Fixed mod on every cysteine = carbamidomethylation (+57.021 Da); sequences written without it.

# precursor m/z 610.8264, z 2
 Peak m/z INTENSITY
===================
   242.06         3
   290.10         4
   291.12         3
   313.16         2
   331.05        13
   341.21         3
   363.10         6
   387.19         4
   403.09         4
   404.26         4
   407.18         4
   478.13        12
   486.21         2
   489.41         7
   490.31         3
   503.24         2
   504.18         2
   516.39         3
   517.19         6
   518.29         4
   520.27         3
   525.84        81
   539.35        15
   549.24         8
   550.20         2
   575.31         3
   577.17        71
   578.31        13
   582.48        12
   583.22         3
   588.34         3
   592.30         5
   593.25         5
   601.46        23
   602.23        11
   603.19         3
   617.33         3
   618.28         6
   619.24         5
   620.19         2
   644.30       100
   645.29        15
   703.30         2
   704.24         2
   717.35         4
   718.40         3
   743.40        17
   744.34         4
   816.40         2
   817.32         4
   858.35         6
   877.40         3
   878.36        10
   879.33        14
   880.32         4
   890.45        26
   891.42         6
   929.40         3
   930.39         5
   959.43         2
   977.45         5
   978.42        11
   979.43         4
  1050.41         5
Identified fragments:
ion	m/z
b3	331.05
y3	363.10
b4	478.13
y9 2+	525.84
a5	549.24
b5	577.17
b5 isotope	578.31
y6	644.30
y6 isotope	645.29
y7	743.40
y7 isotope	744.34
b8	858.35
y8	890.45
y8 isotope	891.42
b9	959.43
y9	1050.41
Peptide call: AVCFVPALTSR [confident]
Intensity explained: 62% | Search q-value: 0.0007 | Measured neutral mass: 1219.638 Da | Specificity: one end was not made by the enzyme

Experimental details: Recorded for this sample: run type: standard; material: synthetic tryptic peptide pool. Peptides were fragmented with CID and the spectra were recorded on Orbitrap Fusion ETD. Low-resolution MS/MS; allow 0.5 m/z on fragment masses. The sample consists of synthetic peptides.